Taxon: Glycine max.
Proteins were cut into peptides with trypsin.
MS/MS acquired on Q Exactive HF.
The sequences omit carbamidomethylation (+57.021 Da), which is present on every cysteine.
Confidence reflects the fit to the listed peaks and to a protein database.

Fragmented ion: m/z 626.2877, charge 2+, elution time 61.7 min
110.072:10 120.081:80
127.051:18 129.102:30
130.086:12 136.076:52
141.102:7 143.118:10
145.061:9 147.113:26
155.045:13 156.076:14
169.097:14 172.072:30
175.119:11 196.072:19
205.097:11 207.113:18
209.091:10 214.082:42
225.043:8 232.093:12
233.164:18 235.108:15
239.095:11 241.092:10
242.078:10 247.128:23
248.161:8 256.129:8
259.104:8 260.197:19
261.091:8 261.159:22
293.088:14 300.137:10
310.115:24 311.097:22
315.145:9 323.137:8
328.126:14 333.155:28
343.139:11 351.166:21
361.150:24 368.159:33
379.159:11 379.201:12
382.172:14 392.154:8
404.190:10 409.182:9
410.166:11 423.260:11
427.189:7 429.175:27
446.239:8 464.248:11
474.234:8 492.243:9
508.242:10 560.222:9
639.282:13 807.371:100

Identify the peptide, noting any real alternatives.
GNSSVPAMEMTK - 0.99

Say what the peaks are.
y1-H2O at 129.102 | y1-NH3 at 130.086 | y1 at 147.113 | b2-NH3 at 155.045 | b2 at 172.072 | b3-H2O at 241.092 | b3-NH3 at 242.078 | y2 at 248.161 | b3 at 259.104 | internal-PAM at 300.137 | b4-H2O at 328.126 | y3 at 379.201 | y7²⁺ at 404.190 | b5-H2O at 427.189 | y4 at 508.242 | internal-PAMEM at 560.222 | y5 at 639.282 | y7 at 807.371